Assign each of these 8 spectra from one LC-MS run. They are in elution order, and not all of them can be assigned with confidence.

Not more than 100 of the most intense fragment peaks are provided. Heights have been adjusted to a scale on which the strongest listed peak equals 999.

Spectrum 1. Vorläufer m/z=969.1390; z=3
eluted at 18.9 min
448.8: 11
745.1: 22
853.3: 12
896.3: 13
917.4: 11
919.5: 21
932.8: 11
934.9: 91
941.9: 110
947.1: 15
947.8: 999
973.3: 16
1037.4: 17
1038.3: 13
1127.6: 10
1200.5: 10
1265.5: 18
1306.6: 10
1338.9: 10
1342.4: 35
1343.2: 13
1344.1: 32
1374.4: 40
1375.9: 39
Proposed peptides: {"[TMT6plex]-GQEM[Oxidation]C[Carbamidomethyl]ADYSENTFTEYK[TMT6plex]K[TMT6plex] via the M+1 peak": 0.80, "something unlisted": 0.20}
Annotation: 745.1 -> y_8++, 934.9 -> y_11++, 1374.4 -> y_7+

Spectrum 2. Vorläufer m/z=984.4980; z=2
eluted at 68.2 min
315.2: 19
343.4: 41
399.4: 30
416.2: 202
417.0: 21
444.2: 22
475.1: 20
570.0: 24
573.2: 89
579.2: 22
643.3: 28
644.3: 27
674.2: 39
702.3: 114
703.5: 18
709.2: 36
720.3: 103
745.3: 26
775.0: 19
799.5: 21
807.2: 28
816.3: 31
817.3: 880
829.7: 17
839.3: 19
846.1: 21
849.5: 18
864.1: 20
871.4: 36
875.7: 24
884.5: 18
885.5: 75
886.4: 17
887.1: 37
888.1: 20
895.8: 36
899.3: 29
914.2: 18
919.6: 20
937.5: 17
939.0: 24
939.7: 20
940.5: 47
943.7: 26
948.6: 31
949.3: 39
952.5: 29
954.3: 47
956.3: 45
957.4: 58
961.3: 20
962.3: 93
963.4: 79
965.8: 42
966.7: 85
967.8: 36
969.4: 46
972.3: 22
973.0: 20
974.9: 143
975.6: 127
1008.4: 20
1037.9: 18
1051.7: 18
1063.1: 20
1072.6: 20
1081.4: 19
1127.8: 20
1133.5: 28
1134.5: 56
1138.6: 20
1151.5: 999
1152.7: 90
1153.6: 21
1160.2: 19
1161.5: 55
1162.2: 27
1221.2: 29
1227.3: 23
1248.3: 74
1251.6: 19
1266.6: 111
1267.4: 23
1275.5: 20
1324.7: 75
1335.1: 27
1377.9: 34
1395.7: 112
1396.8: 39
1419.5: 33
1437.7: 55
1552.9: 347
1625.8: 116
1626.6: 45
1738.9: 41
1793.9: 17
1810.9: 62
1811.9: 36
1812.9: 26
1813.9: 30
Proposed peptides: {"[TMT6plex]-LTEEN[Deamidated]GTWYLDQIR": 0.99}
Mods: a TMT 6/10/11-plex tag on the N-terminus and deamidation on N5; Theoretical neutral mass: 1966.9839 Da; Bond coverage: 10 of 13
Annotation: 343.4 -> b_1+, 416.2 -> y_3+ or a_2+, 444.2 -> b_2+, 573.2 -> b_3+, 674.2 -> a_4+, 702.3 -> b_4+, 799.5 -> b_5-H2O+, 807.2 -> y_6+, 817.3 -> b_5+, 957.4 -> b_7-H2O+, 1134.5 -> y_9-NH3+, 1151.5 -> y_9+, 1152.7 -> y_9+ iso1, 1161.5 -> b_8+, 1266.6 -> y_10+, 1267.4 -> y_10+ iso1, 1324.7 -> b_9+, 1395.7 -> y_11+, 1396.8 -> y_11+ iso1, 1419.5 -> b_10-H2O+, 1437.7 -> b_10+, 1552.9 -> b_11+, 1625.8 -> y_13+, 1626.6 -> y_13+ iso1, 1793.9 -> b_13+

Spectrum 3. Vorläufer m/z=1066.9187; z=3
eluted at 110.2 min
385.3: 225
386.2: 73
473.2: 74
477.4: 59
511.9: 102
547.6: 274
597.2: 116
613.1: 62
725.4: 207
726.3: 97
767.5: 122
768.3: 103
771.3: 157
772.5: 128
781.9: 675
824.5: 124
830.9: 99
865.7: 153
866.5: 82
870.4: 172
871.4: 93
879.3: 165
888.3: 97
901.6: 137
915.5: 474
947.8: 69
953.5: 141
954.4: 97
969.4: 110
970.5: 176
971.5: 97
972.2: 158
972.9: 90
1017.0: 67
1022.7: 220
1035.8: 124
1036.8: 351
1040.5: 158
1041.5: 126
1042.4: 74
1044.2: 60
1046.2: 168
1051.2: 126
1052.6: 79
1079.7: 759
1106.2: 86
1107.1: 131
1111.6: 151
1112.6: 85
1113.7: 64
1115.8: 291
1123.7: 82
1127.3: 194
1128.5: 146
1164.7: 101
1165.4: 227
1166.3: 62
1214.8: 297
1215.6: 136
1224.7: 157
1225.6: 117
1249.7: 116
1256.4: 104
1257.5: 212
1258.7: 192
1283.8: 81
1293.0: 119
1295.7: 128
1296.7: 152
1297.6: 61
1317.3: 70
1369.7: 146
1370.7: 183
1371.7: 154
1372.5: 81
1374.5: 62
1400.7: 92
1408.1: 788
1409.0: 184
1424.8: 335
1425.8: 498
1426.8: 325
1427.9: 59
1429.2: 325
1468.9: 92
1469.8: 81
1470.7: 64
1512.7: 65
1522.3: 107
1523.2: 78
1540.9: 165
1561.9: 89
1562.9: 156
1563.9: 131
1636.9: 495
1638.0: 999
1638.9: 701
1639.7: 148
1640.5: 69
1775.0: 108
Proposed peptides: {"[TMT6plex]-IGPVEVESALAEHPAVLESAVVSSPDPIR via the M+1 peak": 0.99}
Mods: a TMT 6/10/11-plex tag on the N-terminus; Theoretical neutral mass: 3196.7182 Da; Bond coverage: 17 of 28
Annotation: 385.3 -> y_3+, 477.4 -> b_7++, 597.2 -> y_5+, 613.1 -> b_10++, 725.4 -> b_5+, 726.3 -> b_5+ iso1, 771.3 -> y_7+, 781.9 -> b_13++, 824.5 -> b_6+, 865.7 -> b_15++, 870.4 -> y_8+, 871.4 -> y_8+ iso1, 915.5 -> b_16++, 953.5 -> b_7+, 954.4 -> b_7+ iso1, 1040.5 -> y_10+, 1041.5 -> y_10+ iso1, 1044.2 -> y_20++, 1079.7 -> y_21++ or b_19++, 1106.2 -> b_20-H2O++, 1111.6 -> b_9+, 1112.6 -> b_9+ iso1, 1164.7 -> b_21++, 1224.7 -> b_10+, 1225.6 -> b_10+ iso1, 1257.5 -> b_23++, 1295.7 -> b_11+, 1369.7 -> y_13+, 1424.8 -> b_12+, 1468.9 -> y_14+, 1469.8 -> y_14+ iso1, 1512.7 -> b_28++, 1561.9 -> b_13+, 1636.9 -> y_16+

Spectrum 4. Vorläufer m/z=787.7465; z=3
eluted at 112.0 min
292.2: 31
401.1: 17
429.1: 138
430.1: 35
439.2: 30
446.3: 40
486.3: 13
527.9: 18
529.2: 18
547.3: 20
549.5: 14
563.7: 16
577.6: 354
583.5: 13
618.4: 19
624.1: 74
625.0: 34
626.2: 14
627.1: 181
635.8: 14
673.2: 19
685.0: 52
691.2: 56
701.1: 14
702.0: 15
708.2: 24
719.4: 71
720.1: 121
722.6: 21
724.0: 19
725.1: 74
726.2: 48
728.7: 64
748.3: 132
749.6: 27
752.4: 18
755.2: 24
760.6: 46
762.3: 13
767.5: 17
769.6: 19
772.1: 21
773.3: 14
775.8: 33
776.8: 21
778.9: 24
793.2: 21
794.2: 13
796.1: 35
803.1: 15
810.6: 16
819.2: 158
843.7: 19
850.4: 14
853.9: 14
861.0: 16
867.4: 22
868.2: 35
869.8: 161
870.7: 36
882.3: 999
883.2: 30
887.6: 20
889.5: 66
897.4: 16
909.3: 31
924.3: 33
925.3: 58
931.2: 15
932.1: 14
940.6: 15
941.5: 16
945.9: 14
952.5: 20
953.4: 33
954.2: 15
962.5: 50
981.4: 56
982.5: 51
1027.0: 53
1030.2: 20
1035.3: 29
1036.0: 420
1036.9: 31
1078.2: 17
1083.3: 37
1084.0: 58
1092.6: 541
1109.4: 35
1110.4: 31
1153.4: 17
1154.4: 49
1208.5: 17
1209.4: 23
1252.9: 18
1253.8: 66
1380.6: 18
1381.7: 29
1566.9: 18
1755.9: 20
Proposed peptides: {"[TMT6plex]-AGAPPGLFNVVQGGAATGQFLC[Carbamidomethyl]": 0.98}
Mods: a TMT 6/10/11-plex tag on the N-terminus and carbamidomethylation on C22; Theoretical neutral mass: 2360.2150 Da; Bond coverage: 12 of 21
Annotation: 429.1 -> b_3+, 430.1 -> b_3+ iso1, 439.2 -> y_3+, 577.6 -> b_10++, 624.1 -> y_5+, 625.0 -> y_5+ iso1, 627.1 -> b_11++, 708.2 -> y_6-NH3+, 719.4 -> b_13++, 725.1 -> y_6+, 748.3 -> b_14++, 793.2 -> b_7+, 794.2 -> b_7+ iso1, 796.1 -> y_7+, 819.2 -> b_16++, 867.4 -> y_8+, 869.8 -> b_17++, 924.3 -> y_9+, 981.4 -> y_10+, 1036.0 -> b_20++, 1109.4 -> y_11+

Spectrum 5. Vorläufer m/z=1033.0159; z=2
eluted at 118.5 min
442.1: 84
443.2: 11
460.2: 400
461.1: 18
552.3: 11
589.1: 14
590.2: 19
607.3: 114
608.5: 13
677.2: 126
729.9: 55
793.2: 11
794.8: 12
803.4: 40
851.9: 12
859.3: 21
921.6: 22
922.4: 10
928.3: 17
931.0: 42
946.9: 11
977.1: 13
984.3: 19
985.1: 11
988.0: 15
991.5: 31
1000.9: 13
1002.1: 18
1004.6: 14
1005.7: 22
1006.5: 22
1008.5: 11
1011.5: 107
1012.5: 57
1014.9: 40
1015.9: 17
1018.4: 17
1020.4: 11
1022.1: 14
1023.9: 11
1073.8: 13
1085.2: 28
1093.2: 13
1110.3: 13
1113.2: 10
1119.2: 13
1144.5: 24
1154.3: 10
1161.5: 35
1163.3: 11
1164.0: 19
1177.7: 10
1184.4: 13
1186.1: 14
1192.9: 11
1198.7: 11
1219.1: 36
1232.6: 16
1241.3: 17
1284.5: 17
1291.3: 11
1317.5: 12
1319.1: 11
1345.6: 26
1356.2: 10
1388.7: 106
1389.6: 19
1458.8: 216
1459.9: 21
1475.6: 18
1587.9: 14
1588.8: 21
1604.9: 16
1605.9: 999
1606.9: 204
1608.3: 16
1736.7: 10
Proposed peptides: {"[TMT6plex]-VNFSPPGDTSNLFPGTW": 0.99}
Mods: a TMT 6/10/11-plex tag on the N-terminus; Theoretical neutral mass: 2064.0155 Da; Bond coverage: 5 of 16
Annotation: 442.1 -> y_4-H2O+, 460.2 -> y_4+, 461.1 -> y_4+ iso1, 607.3 -> y_5+, 677.2 -> b_4+, 921.6 -> y_8+, 922.4 -> y_8+ iso1, 1144.5 -> b_9+, 1345.6 -> b_11+, 1388.7 -> y_13+, 1389.6 -> y_13+ iso1, 1458.8 -> b_12+, 1459.9 -> b_12+ iso1, 1588.8 -> b_13-NH3+, 1605.9 -> b_13+, 1606.9 -> b_13+ iso1

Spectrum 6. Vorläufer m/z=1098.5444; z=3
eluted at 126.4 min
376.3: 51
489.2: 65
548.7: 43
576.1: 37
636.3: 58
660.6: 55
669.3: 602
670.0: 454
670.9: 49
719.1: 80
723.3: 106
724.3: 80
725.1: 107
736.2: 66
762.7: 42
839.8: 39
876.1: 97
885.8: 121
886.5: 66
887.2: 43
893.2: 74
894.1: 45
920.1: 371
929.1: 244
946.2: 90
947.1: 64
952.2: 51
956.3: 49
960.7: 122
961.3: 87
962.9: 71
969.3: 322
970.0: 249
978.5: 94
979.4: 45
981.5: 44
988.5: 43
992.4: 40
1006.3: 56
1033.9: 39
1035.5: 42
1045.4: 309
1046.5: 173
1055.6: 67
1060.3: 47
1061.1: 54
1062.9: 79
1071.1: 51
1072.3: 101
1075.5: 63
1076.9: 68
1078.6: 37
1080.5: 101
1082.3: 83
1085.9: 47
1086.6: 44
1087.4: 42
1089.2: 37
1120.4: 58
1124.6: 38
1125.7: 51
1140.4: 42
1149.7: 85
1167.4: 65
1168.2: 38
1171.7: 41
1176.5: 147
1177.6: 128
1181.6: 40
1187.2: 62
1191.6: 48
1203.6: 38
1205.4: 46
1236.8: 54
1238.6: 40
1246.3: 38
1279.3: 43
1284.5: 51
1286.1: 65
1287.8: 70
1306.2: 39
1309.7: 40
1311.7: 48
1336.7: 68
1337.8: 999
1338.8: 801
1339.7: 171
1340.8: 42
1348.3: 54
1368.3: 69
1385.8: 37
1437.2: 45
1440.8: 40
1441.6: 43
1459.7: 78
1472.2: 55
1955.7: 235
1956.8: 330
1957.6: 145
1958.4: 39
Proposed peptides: {"[TMT6plex]-DGSSC[Carbamidomethyl]PIVMC[Carbamidomethyl]GDFNSVPGSPLYSFIK[TMT6plex] via the M+1 peak": 0.98}
Mods: a TMT 6/10/11-plex tag on the N-terminus, carbamidomethylation on C5, carbamidomethylation on C10 and a TMT 6/10/11-plex tag on K26; Theoretical neutral mass: 3291.6020 Da; Bond coverage: 13 of 25
Annotation: 376.3 -> y_1+, 576.1 -> b_4+, 636.3 -> y_3+, 669.3 -> y_10++, 723.3 -> y_4+, 736.2 -> b_5+, 876.1 -> b_14-H2O++, 885.8 -> b_14++, 886.5 -> y_5+, 920.1 -> b_15-H2O++, 929.1 -> b_15++, 946.2 -> b_7+, 947.1 -> b_7+ iso1, 969.3 -> b_16-H2O++, 978.5 -> b_16++, 981.5 -> y_6-H2O+, 1045.4 -> b_8+, 1046.5 -> b_8+ iso1, 1078.6 -> y_7-H2O+, 1124.6 -> y_18++, 1176.5 -> b_9+, 1177.6 -> b_9+ iso1, 1279.3 -> y_21++, 1337.8 -> y_10+, 1338.8 -> y_10+ iso1, 1955.7 -> b_16+, 1956.8 -> y_16+, 1957.6 -> y_16+ iso1

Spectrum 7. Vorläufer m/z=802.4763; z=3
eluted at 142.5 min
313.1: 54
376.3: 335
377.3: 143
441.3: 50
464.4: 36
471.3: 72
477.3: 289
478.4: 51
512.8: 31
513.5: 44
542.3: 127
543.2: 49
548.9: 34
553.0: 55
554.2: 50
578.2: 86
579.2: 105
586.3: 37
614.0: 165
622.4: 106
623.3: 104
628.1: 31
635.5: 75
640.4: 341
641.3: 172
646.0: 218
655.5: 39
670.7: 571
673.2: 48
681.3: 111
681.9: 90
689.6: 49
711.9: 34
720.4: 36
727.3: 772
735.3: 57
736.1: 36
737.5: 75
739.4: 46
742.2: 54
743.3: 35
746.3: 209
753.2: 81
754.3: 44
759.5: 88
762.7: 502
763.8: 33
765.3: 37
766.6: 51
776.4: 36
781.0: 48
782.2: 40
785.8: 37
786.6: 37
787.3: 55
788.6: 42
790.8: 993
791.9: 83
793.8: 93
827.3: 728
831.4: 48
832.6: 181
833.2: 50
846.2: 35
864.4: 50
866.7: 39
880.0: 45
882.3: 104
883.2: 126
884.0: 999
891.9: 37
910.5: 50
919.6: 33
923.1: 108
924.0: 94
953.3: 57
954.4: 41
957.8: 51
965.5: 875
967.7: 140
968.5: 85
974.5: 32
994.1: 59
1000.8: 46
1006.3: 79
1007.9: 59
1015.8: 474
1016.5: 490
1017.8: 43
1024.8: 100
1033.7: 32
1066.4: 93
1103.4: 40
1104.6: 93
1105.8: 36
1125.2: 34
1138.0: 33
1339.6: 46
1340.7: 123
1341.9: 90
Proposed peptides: {"[TMT6plex]-PSPFTPVSALLLAEIYTK[TMT6plex]": 0.90}
Mods: a TMT 6/10/11-plex tag on the N-terminus and a TMT 6/10/11-plex tag on K18; Theoretical neutral mass: 2404.4023 Da; Bond coverage: 9 of 17
Annotation: 376.3 -> y_1+, 477.3 -> y_2+, 478.4 -> y_2+ iso1, 614.0 -> b_10++, 622.4 -> y_3-H2O+, 640.4 -> y_3+, 641.3 -> y_3+ iso1, 670.7 -> b_11++, 727.3 -> b_12++, 759.5 -> b_5+, 762.7 -> b_13++, 827.3 -> b_14++, 882.3 -> y_5+, 965.5 -> b_16++, 1015.8 -> b_17++, 1066.4 -> y_7+

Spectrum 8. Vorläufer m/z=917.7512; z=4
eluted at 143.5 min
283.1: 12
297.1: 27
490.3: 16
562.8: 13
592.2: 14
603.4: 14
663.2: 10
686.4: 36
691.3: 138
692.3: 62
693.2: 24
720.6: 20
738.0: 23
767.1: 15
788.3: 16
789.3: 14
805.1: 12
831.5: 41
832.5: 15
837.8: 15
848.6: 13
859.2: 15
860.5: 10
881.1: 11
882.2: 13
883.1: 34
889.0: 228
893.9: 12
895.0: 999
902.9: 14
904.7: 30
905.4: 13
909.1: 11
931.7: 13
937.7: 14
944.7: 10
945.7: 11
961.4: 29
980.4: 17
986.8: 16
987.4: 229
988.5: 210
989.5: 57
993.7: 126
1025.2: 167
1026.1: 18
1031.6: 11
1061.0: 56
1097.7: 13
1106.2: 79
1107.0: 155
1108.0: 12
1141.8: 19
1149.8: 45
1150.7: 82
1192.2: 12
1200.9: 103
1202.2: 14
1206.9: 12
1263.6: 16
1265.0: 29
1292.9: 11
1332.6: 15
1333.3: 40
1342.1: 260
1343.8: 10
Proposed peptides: no peptide assigned

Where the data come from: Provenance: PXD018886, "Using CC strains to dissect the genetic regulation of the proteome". This sample is of Mus musculus origin. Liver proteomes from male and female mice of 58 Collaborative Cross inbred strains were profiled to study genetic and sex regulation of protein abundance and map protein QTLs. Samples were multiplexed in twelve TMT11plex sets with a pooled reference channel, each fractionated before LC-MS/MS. Liver lysed in urea/EPPS, reduced, alkylated, Lys-C/trypsin digested, TMT11plex labelled with pooled reference channel, basic pH reversed-phase fractionation (12 of 24 fractions), nanoLC on Accucore C18, Orbitrap Fusion Lumos SPS-MS3. Experimental condition: material: liver; strain: Collaborative Cross inbred strains (mixed); mixed: 10 Collaborative Cross mice of both sexes plus pooled reference channel. Enzyme used for proteolysis: trypsin. Spectra were acquired by CID fragmentation; the instrument was Orbitrap Fusion Lumos. Fragments were measured at unit resolution, so match them within 0.5 m/z.